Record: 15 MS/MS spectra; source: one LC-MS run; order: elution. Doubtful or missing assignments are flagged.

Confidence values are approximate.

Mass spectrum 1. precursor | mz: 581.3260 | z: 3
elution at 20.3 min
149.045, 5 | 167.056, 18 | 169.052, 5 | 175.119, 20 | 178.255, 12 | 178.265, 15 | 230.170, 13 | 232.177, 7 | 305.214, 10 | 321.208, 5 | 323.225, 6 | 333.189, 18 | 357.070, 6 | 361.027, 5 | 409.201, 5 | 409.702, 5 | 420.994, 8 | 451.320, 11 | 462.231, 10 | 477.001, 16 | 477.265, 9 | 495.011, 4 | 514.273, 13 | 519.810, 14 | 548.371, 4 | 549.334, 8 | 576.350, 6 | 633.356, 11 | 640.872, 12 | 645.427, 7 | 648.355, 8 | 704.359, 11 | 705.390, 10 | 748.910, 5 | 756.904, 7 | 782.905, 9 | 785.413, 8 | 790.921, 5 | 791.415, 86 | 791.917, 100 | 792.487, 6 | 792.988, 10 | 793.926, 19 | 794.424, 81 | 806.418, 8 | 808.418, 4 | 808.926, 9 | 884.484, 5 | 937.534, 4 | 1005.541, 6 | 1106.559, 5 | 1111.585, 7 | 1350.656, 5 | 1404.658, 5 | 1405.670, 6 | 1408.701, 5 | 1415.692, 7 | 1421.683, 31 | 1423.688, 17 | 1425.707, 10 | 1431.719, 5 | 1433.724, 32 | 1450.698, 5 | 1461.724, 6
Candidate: (tmtpro)-GDK(tmtpro)EIEESAR
Confidence: confident, 99%
Other contenders: none found
Calculated monoisotopic mass: 1740.9503 Da
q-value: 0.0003
Order not shown by the fragments: G1-D2, K3-E4
Explained peaks: 175.119 is y1, 305.214 is tag ion, 333.189 is y3, 462.231 is y4, 477.265 is b2, 519.810 is b4(2+), 576.350 is b5(2+), 633.356 is y8(2+), 640.872 is b6(2+), 704.359 is y6, 705.390 is b7(2+), 748.910 is b8(2+)

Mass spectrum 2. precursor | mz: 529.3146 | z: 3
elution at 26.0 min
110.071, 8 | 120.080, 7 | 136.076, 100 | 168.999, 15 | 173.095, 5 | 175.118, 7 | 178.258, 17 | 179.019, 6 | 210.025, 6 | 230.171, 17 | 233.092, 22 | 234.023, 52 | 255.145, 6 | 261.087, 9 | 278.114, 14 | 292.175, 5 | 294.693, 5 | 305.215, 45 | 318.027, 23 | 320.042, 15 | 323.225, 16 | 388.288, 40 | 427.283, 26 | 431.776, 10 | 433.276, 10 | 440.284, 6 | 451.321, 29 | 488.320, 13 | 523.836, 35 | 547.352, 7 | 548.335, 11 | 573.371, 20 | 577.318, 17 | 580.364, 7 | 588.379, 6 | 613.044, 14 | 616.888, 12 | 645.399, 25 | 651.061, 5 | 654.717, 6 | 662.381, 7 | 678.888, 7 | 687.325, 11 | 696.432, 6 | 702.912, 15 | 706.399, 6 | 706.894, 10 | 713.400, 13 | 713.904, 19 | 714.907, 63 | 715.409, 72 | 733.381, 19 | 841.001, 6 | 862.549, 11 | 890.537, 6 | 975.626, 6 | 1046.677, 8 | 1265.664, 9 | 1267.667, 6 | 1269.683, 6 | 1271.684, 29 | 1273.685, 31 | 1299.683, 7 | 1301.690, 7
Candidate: (tmtpro)-QQGDFVRK(tmtpro)
Confidence: probable, 85%
Other contenders: none found
Calculated monoisotopic mass: 1584.9233 Da
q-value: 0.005
Order not shown by the fragments: Q2-D4, F5-R7
Explained peaks: 120.080 is imm F, 305.215 is tag ion, 427.283 is y4(2+), 433.276 is b1, 451.321 is y1, 733.381 is b4

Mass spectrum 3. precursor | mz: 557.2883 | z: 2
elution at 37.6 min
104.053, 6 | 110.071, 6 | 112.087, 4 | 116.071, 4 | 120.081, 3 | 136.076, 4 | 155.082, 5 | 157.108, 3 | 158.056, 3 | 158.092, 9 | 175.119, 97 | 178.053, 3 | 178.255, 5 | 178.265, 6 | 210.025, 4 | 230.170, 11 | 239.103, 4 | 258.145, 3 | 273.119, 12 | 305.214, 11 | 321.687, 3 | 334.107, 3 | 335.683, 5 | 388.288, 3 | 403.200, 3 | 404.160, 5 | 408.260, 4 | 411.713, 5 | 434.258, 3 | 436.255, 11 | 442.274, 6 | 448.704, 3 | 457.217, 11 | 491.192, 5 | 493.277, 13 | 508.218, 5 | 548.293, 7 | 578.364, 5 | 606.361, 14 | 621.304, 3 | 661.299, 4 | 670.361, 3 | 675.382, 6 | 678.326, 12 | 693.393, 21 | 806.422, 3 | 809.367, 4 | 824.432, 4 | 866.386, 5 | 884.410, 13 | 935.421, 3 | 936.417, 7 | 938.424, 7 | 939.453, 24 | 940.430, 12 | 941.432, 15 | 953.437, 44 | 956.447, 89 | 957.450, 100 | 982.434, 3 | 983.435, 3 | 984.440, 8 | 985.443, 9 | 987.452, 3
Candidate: (tmtpro)-MGLSMDR
Confidence: confident, 99%
Other contenders: none found
Calculated monoisotopic mass: 1112.5643 Da
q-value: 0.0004
Order not shown by the fragments: none
Explained peaks: 104.053 is imm M, 112.087 is imm R-NH3, 157.108 is y1-H2O, 158.092 is y1-NH3, 175.119 is y1, 258.145 is internal GLS, 273.119 is y2-NH3, 305.214 is tag ion, 334.107 is internal SMD, 404.160 is y3-NH3, 408.260 is a1, 436.255 is b1, 491.192 is y4-NH3, 493.277 is b2, 508.218 is y4, 578.364 is a3, 606.361 is b3, 621.304 is y5, 661.299 is y6-NH3, 675.382 is b4-H2O, 678.326 is y6, 693.393 is b4, 806.422 is b5-H2O, 824.432 is b5, 939.453 is b6

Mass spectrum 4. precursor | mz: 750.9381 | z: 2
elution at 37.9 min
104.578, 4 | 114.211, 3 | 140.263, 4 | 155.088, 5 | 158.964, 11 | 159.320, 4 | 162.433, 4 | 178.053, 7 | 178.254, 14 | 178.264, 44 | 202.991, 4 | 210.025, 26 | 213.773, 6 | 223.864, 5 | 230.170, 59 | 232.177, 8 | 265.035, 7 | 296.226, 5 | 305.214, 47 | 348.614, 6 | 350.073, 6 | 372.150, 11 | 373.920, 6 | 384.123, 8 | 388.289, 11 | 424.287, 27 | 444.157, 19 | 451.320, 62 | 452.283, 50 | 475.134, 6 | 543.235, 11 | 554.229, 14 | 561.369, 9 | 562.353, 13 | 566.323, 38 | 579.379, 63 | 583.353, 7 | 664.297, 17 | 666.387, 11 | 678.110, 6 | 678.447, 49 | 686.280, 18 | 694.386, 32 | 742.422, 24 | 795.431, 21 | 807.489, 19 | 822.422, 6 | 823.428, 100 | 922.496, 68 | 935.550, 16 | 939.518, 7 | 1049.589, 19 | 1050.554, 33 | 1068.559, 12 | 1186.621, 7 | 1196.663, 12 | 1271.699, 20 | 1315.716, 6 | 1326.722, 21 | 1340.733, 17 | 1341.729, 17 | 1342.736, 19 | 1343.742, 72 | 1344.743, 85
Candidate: (tmtpro)-FNQEVQK(tmtpro)
Confidence: confident, 99%
Other contenders: none found
Calculated monoisotopic mass: 1499.8593 Da
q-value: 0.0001
Order not shown by the fragments: none
Explained peaks: 305.214 is tag ion, 372.150 is internal NQE, 424.287 is a1, 451.320 is y1, 452.283 is b1, 561.369 is y2-H2O, 562.353 is y2-NH3, 566.323 is b2, 579.379 is y2, 666.387 is a3, 678.447 is y3, 694.386 is b3, 742.422 is prec-NH3(2+), 795.431 is a4, 807.489 is y4, 823.428 is b4, 922.496 is b5, 935.550 is y5, 1049.589 is y6, 1050.554 is b6

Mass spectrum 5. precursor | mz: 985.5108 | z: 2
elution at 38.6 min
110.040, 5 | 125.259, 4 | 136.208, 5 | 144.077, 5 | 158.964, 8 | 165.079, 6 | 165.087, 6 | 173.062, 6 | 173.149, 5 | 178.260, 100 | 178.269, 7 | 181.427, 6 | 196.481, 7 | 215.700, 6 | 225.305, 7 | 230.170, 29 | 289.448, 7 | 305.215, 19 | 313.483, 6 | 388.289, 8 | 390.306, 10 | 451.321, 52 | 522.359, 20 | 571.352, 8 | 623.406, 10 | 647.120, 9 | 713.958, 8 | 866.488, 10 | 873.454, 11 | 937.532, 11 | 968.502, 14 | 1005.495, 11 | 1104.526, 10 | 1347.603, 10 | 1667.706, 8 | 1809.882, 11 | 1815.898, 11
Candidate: (tmtpro)-IHM(ox)GNC(cam)AENTAK(tmtpro)
Confidence: probable, 95%
Other contenders: none found
Calculated monoisotopic mass: 1969.0007 Da
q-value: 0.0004
Order not shown by the fragments: I1-N5, E8-N9
Explained peaks: 305.215 is tag ion, 390.306 is a1, 451.321 is y1, 522.359 is y2, 623.406 is y3, 866.488 is y5, 873.454 is b5, 937.532 is y6, 1104.526 is b7, 1347.603 is b9

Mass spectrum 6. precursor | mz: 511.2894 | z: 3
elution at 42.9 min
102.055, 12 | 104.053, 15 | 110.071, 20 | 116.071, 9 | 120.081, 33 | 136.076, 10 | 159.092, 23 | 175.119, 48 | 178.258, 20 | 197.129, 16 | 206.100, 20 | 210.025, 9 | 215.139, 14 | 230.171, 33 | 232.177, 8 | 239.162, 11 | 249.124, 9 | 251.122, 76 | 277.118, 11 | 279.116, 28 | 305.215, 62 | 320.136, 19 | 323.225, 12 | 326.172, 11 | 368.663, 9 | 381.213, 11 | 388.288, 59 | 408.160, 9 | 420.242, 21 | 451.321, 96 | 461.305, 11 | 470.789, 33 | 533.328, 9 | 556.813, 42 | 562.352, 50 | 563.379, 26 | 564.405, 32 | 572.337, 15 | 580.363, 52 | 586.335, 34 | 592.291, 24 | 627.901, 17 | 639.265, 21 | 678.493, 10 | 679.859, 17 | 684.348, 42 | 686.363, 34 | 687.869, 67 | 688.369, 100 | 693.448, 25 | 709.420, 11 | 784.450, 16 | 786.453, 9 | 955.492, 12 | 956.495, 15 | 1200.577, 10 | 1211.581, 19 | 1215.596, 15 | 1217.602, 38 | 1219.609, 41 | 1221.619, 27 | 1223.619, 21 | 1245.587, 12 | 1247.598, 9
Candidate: (tmtpro)-DGDK(tmtpro)FWR
Confidence: probable, 85%
Other contenders: none found
Calculated monoisotopic mass: 1530.8440 Da
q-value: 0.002
Order not shown by the fragments: G2-D3, K4-F5
Explained peaks: 120.081 is imm F, 159.092 is imm W, 175.119 is y1, 305.215 is tag ion, 420.242 is b1, 470.789 is y4(2+), 556.813 is y6(2+), 586.335 is b5(2+), 592.291 is b3

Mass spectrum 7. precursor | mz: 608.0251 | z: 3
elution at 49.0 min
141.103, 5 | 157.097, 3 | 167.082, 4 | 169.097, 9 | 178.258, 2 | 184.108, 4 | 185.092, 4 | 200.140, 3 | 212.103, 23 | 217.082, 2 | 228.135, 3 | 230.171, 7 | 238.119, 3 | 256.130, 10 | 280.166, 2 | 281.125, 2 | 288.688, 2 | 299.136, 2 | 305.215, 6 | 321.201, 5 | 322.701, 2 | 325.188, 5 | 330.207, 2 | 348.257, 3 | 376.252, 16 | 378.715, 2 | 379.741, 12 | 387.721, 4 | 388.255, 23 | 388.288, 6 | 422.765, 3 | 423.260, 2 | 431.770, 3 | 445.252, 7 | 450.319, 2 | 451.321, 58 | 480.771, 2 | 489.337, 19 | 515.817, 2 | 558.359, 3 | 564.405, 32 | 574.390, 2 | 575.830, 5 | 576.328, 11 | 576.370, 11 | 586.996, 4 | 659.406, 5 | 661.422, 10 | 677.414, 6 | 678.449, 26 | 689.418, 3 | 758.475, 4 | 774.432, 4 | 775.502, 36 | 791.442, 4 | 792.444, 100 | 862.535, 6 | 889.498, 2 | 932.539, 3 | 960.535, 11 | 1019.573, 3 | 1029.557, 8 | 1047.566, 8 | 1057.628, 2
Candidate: (tmtpro)-ALSTDPASPNLK(tmtpro)
Confidence: confident, 99%
Other contenders: none found
Calculated monoisotopic mass: 1821.0493 Da
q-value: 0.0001
Order not shown by the fragments: none
Explained peaks: 141.103 is internal PA-CO, 157.097 is internal SP-CO, 167.082 is internal SP-H2O, 169.097 is internal PA, 184.108 is internal PN-CO, 185.092 is internal SP, 200.140 is internal NL-CO, 212.103 is internal PN, 217.082 is internal TD, 228.135 is internal NL, 238.119 is internal PAS-H2O, 256.130 is internal PAS, 281.125 is internal SPN-H2O, 299.136 is internal SPN, 305.215 is tag ion, 325.188 is internal PNL, 348.257 is a1, 376.252 is b1, 379.741 is y4-NH3(2+), 388.255 is y4(2+), 422.765 is y5-H2O(2+), 423.260 is y5-NH3(2+), 431.770 is y5(2+), 445.252 is y10(3+), 451.321 is y1, 489.337 is b2, 515.817 is y7(2+), 558.359 is b3-H2O, 564.405 is y2, 576.370 is b3, 659.406 is b4-H2O, 661.422 is y3-NH3, 677.414 is b4, 678.449 is y3, 758.475 is y4-NH3, 774.432 is b5-H2O, 775.502 is y4, 792.444 is b5, 862.535 is y5, 889.498 is b6, 932.539 is a7, 960.535 is b7, 1019.573 is a8, 1029.557 is b8-H2O, 1047.566 is b8

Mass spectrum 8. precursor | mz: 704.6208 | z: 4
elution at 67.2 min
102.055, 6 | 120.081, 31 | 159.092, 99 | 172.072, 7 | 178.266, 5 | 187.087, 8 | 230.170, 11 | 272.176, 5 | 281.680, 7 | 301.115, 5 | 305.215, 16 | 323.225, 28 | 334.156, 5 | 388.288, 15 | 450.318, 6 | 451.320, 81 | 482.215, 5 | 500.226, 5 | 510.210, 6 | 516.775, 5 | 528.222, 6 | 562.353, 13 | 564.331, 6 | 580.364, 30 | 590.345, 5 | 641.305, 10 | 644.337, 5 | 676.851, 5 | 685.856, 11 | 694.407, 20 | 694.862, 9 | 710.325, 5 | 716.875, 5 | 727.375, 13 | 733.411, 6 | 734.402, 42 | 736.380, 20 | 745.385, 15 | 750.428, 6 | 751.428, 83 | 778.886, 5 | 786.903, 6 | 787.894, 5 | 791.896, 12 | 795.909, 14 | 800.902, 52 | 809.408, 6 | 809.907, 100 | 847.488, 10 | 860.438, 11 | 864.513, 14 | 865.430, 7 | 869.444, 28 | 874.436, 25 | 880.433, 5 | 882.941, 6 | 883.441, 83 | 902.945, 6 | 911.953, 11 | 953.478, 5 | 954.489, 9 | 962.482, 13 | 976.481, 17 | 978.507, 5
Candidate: (tmtpro)-EGFGHLSPTGTTEFWLGNEK(tmtpro)
Confidence: confident, 99%
Other contenders: none found
Calculated monoisotopic mass: 2814.4474 Da
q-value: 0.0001
Order not shown by the fragments: E1-S7, P8-G10
Explained peaks: 102.055 is imm E, 120.081 is imm F, 159.092 is imm W, 172.072 is internal GN, 281.680 is y2-H2O(2+), 301.115 is internal GNE, 305.215 is tag ion, 334.156 is internal FW, 451.320 is y1, 516.775 is b7(2+), 562.353 is y2-H2O, 580.364 is y2, 644.337 is b10(2+), 685.856 is b11-H2O(2+), 694.407 is y3, 694.862 is b11(2+), 733.411 is y4-H2O, 734.402 is y4-NH3, 736.380 is b12-H2O(2+), 745.385 is b12(2+), 751.428 is y4, 800.902 is b13-H2O(2+), 809.907 is b13(2+), 847.488 is y5-NH3, 864.513 is y5, 874.436 is b14-H2O(2+), 883.441 is b14(2+), 976.481 is b15(2+)

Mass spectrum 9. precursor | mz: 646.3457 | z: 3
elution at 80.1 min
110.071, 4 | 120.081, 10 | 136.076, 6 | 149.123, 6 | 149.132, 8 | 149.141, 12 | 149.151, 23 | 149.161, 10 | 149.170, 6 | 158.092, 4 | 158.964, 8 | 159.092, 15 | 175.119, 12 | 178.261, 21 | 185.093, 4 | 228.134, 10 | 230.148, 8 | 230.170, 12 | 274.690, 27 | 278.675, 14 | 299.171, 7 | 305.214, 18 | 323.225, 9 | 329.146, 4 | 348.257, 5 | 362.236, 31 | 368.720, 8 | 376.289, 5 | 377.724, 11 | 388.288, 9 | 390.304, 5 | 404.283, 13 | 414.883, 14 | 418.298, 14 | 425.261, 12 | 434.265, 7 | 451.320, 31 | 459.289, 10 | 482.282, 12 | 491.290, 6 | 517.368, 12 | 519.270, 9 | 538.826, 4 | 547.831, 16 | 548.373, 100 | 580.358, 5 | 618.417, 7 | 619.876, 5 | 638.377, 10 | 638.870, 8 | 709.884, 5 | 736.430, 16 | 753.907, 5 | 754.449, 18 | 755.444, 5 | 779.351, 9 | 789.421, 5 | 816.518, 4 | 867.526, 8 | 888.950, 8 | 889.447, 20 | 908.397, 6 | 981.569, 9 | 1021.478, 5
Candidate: (tmtpro)-NLREVLEMESAWR
Confidence: probable, 85%
Other contenders: none found
Calculated monoisotopic mass: 1936.0161 Da
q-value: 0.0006
Order not shown by the fragments: N1-V5, M8-E9, S10-W12
Explained peaks: 158.092 is y1-NH3, 159.092 is imm W, 175.119 is y1, 305.214 is tag ion, 519.270 is y4, 709.884 is b9(2+), 779.351 is y6, 908.397 is y7, 1021.478 is y8

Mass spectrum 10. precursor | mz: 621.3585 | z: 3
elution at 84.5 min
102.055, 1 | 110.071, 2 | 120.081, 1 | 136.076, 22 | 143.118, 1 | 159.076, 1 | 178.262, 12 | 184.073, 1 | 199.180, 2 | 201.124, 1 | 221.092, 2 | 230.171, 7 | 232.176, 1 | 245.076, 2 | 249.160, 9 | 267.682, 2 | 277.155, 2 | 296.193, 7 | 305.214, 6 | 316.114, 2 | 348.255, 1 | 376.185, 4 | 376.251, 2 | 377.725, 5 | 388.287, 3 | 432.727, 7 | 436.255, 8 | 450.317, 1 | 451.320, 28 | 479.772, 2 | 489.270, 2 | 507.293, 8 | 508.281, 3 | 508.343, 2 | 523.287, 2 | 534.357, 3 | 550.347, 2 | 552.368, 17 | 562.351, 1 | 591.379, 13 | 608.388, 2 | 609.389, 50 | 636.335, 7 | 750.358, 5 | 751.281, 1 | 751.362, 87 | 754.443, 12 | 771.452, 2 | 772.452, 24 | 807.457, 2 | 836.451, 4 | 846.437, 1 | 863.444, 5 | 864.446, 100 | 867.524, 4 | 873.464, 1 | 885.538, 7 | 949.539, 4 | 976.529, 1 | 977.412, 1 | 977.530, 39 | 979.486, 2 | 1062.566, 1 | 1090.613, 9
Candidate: (tmtpro)-MAEDLILYGTK(tmtpro)
Confidence: confident, 99%
Other contenders: none found
Calculated monoisotopic mass: 1861.0516 Da
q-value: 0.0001
Order not shown by the fragments: none
Explained peaks: 102.055 is imm E, 136.076 is imm Y, 159.076 is internal GT, 221.092 is internal YG, 245.076 is internal ED, 249.160 is internal LY-CO, 267.682 is y2-H2O(2+), 277.155 is internal LY, 296.193 is y3-H2O(2+), 305.214 is tag ion, 316.114 is internal AED, 377.725 is y4-H2O(2+), 436.255 is b1, 451.320 is y1, 507.293 is b2, 534.357 is y2-H2O, 552.368 is y2, 591.379 is y3-H2O, 609.389 is y3, 636.335 is b3, 751.362 is b4, 754.443 is y4-H2O, 772.452 is y4, 836.451 is a5, 846.437 is b5-H2O, 864.446 is b5, 867.524 is y5-H2O, 885.538 is y5, 949.539 is a6, 977.530 is b6, 1090.613 is b7

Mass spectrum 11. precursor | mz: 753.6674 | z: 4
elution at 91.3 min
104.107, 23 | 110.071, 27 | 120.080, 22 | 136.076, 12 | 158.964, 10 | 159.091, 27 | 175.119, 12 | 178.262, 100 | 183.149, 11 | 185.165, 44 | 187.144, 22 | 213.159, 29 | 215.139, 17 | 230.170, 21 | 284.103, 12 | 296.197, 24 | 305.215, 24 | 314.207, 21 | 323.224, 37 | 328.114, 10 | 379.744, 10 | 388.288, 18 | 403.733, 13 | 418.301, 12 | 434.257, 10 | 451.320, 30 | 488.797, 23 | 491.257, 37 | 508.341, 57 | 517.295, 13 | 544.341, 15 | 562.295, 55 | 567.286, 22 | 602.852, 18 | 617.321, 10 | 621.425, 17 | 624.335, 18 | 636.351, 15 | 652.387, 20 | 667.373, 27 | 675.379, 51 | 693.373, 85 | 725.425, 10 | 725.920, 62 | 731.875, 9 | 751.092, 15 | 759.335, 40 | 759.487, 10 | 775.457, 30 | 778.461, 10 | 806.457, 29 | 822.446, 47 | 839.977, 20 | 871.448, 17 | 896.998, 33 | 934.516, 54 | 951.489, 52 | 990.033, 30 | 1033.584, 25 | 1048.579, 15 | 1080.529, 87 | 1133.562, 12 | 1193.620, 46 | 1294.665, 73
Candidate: (tmtpro)-ETTGIQVWNEVFVIDRPNGTK(tmtpro)
Confidence: confident, 98%
Other contenders: none found
Calculated monoisotopic mass: 3010.6373 Da
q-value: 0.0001
Order not shown by the fragments: I14-D15, R16-T20
Explained peaks: 120.080 is imm F, 159.091 is imm W, 305.215 is tag ion, 434.257 is b1, 451.320 is y1, 488.797 is y6(2+), 517.295 is b2-H2O, 602.852 is y8(2+), 636.351 is b3, 652.387 is y9(2+), 693.373 is b4, 725.920 is y10(2+), 775.457 is y11(2+), 778.461 is a5, 806.457 is b5, 839.977 is y12(2+), 896.998 is y13(2+), 934.516 is b6, 990.033 is y14(2+), 1033.584 is b7, 1193.620 is b18-NH3(2+)

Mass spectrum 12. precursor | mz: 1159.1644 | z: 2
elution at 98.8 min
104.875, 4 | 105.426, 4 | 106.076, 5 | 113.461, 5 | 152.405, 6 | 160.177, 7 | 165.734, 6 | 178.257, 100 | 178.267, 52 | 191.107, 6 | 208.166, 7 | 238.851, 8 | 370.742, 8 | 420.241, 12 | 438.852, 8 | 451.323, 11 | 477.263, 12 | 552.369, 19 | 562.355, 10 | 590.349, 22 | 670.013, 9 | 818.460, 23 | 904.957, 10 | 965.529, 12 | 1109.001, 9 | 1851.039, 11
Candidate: (tmtpro)-DGIIDFTSGSELLITK(tmtpro)
Confidence: probable, 90%
Other contenders: none found
Calculated monoisotopic mass: 2316.3074 Da
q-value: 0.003
Order not shown by the fragments: I4-D5, T7-I14
Explained peaks: 420.241 is b1, 451.323 is y1, 477.263 is b2, 552.369 is y2, 562.355 is a3, 590.349 is b3, 818.460 is b5, 965.529 is b6

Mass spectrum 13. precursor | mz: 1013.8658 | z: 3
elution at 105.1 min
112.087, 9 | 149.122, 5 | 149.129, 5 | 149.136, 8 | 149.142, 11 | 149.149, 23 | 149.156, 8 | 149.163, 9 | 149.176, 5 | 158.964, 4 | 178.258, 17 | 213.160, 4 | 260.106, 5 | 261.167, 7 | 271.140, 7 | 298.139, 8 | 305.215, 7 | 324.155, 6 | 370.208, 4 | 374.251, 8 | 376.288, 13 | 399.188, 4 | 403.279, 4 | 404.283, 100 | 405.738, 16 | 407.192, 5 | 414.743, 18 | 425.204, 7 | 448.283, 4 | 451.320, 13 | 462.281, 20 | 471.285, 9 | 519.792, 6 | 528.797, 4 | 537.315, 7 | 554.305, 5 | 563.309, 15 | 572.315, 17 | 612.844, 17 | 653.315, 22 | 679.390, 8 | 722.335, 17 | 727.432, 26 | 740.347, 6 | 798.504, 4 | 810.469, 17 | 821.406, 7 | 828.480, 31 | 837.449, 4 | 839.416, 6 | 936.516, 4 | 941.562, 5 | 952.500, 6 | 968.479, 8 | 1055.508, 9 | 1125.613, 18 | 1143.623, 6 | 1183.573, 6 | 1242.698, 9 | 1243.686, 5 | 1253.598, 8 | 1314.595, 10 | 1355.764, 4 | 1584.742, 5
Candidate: (tmtpro)-VPPETIDSVIVGNVM(ox)QSSSDAAYLAR
Confidence: probable, 90%
Other contenders: none found
Calculated monoisotopic mass: 3038.5555 Da
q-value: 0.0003
Order not shown by the fragments: P2-E4, D7-S8, V11-R26
Explained peaks: 112.087 is imm R-NH3, 271.140 is internal VGN, 305.215 is tag ion, 324.155 is internal PPE, 370.208 is internal VGNV, 376.288 is a1, 404.283 is b1, 425.204 is internal PPET, 653.315 is internal PPETID, 727.432 is b4, 810.469 is b5-H2O, 828.480 is b5, 941.562 is b6, 1125.613 is b8-H2O, 1143.623 is b8, 1242.698 is b9, 1355.764 is b10

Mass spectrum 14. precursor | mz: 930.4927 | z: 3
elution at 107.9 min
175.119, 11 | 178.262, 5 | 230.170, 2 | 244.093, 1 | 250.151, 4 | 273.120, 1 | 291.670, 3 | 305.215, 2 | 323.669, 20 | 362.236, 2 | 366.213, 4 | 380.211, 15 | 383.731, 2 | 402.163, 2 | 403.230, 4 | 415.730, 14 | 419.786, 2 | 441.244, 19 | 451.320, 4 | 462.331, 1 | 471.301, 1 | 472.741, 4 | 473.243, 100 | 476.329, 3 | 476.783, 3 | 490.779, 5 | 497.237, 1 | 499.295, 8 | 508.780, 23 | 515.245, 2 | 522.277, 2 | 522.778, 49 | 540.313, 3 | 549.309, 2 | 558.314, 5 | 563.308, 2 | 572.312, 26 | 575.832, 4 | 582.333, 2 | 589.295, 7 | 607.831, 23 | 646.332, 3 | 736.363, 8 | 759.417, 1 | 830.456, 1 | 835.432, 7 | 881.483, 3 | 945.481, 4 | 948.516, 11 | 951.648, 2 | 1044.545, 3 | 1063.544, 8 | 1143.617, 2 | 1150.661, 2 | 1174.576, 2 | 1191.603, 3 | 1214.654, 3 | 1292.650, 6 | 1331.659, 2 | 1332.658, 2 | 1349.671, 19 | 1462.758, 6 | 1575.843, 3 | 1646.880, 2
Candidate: (tmtpro)-GHM(ox)LADVVAIIGTQDIVFGEIDR
Confidence: probable, 90%
Other contenders: none found
Calculated monoisotopic mass: 2788.4754 Da
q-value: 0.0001
Order not shown by the fragments: G19-E20, I21-D22
Explained peaks: 175.119 is y1, 244.093 is internal QD, 250.151 is b2(2+), 273.120 is y2-NH3, 305.215 is tag ion, 323.669 is b3(2+), 362.236 is b1, 380.211 is b4(2+), 402.163 is internal GTQD, 403.230 is y3, 415.730 is b5(2+), 471.301 is a2, 473.243 is b6(2+), 499.295 is b2, 515.245 is y4-NH3, 522.778 is b7(2+), 563.308 is b8-H2O(2+), 572.312 is b8(2+), 582.333 is b3-CH4SO, 589.295 is y5, 607.831 is b9(2+), 646.332 is b3, 736.363 is y6, 759.417 is b4, 830.456 is b5, 835.432 is y7, 881.483 is b6-CH4SO, 945.481 is b6, 948.516 is y8, 1044.545 is b7, 1063.544 is y9, 1143.617 is b8, 1150.661 is b9-CH4SO, 1174.576 is y10-NH3, 1191.603 is y10, 1214.654 is b9, 1292.650 is y11, 1331.659 is y12-H2O, 1332.658 is y12-H2O iso1, 1349.671 is y12, 1462.758 is y13, 1575.843 is y14, 1646.880 is y15

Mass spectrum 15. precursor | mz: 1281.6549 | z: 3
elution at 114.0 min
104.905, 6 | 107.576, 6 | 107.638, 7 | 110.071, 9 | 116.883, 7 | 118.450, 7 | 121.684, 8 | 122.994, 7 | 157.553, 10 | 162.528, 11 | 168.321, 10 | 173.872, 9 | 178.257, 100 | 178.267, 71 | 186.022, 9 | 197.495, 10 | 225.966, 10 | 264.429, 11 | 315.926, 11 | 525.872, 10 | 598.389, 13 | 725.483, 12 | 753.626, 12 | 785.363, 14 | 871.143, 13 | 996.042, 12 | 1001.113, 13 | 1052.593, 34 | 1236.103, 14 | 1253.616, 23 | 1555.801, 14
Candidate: (tmtpro)-SMTC(cam)PTTGIPEEMLTHIGSVASSVPLEDFK(tmtpro)
Confidence: possible, 60%
Other contenders: none found
Explained peaks: 110.071 is imm H, 598.389 is y2, 996.042 is y16(2+), 1052.593 is y6, 1253.616 is b9

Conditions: Taxonomy: Mus musculus. The sample: material: heart. The digest was prepared with trypsin. Measured on Orbitrap Fusion Lumos (HCD).